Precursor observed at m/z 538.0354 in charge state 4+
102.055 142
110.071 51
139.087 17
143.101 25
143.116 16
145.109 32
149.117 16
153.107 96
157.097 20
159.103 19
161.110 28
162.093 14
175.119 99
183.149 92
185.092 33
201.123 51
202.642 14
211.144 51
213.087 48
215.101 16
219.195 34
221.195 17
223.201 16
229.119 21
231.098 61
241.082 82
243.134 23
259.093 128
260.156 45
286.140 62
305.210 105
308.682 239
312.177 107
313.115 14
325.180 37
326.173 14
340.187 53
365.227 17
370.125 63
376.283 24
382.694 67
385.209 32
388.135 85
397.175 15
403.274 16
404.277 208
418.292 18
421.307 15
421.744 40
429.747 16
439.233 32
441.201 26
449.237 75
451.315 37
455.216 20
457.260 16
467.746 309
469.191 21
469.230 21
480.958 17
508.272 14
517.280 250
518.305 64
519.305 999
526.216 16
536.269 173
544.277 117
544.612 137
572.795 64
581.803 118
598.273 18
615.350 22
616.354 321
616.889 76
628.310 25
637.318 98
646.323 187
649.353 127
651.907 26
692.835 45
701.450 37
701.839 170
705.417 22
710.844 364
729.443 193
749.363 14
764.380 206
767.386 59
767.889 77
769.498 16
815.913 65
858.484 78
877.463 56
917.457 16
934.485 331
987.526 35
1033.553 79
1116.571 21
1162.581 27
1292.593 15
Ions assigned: 102.055 (Imm-E); 110.071 (Imm-H); 157.097 (internal VG); 175.119 (y1); 183.149 (internal PL-CO); 185.092 (internal DP-CO); 201.123 (internal IS); 211.144 (internal PL); 213.087 (internal DP); 229.119 (internal EV); 231.098 (internal EE-CO); 241.082 (internal EE-H2O); 243.134 (internal LE); 259.093 (internal EE); 286.140 (internal EVG); 305.210 (intact tag); 312.177 (y2); 325.180 (y5²⁺); 326.173 (internal DPL); 340.187 (internal PLE); 370.125 (internal EEE-H2O); 376.283 (a1); 382.694 (y6²⁺); 385.209 (internal VGLD); 388.135 (internal EEE); 404.277 (b1); 439.233 (y7²⁺); 449.237 (y3); 455.216 (internal DPLE); 467.746 (y8²⁺); 469.230 (internal PLEE); 508.272 (y9-H2O²⁺); 517.280 (y9²⁺); 519.305 (b2); 536.269 (y4); 544.277 (y14³⁺); 544.612 (y14³⁺ iso1); 572.795 (y10-H2O²⁺); 581.803 (y10²⁺); 598.273 (internal PLEEE); 616.354 (b3); 637.318 (y11-H2O²⁺); 646.323 (y11²⁺); 649.353 (y5); 701.450 (a4); 701.839 (y12-H2O²⁺); 710.844 (y12²⁺); 729.443 (b4); 764.380 (y6); 767.386 (y13²⁺); 767.889 (y13²⁺ iso1); 815.913 (y14²⁺); 858.484 (b5); 877.463 (y7); 917.457 (y8-NH3); 934.485 (y8); 987.526 (b6); 1033.553 (y9); 1116.571 (b7)
Best match: [+304.2054]-VDPLEEEVGLDISHHR
Chance of being right: 0.99
PTMs: an iTRAQ 8-plex tag on the N-terminus
Elemental formula: C86[13C]7H149N26[15N]O31
Precursor mass error: +0.3 ppm
Bond coverage: 15 of 15
From protein: Ammonium transporter (PTTT1_LOCUS10125, A0A8J9X082)
Order taken from the database: none

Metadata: Derived from Phaeodactylum tricornutum. The sample: material: cells. Cleavage enzyme: trypsin. The mass spectrometer was LTQ Orbitrap Velos.